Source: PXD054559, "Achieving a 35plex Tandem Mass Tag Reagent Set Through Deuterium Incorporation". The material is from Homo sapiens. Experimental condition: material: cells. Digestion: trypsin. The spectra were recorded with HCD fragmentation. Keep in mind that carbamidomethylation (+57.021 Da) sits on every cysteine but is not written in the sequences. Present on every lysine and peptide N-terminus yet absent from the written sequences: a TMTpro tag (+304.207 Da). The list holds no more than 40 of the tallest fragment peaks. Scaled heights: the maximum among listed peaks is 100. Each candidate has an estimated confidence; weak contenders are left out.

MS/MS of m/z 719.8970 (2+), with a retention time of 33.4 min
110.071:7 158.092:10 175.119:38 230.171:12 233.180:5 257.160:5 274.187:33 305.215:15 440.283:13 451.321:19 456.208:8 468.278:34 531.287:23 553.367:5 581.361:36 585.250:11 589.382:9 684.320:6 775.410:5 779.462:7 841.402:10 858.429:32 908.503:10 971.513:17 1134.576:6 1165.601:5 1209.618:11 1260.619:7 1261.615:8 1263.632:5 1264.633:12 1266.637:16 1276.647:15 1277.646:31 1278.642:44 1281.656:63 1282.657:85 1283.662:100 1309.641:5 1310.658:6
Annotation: 158.092 -> y1-17, 175.119 -> y1, 257.160 -> y2-17, 274.187 -> y2, 305.215 -> cleaved tag, 440.283 -> a1, 456.208 -> internal PTEQ, 468.278 -> b1, 531.287 -> y4, 553.367 -> a2, 581.361 -> b2, 585.250 -> internal PTEQE, 684.320 -> internal PTEQEV, 779.462 -> b4, 841.402 -> y7-17, 858.429 -> y7, 908.503 -> b5, 971.513 -> y8, 1165.601 -> b7
Potential peptides:
#1 YLPTEQEVR [almost certain, 99%]
Mods: only the fixed ones
Formula: C58[13C]7H104N14[15N]2O20
Calculated mass: 1437.7788 Da
Mass error: +0.4 ppm
Bond coverage: 6 of 8
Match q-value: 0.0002
Protein: FAD-dependent oxidoreductase domain-containing protein 2 (FOXRED2, Q8IWF2)
Taxon: Homo sapiens
Neutral mass: 1437.779 Da
Stretches of unproven order: P3-T4, Q6-E7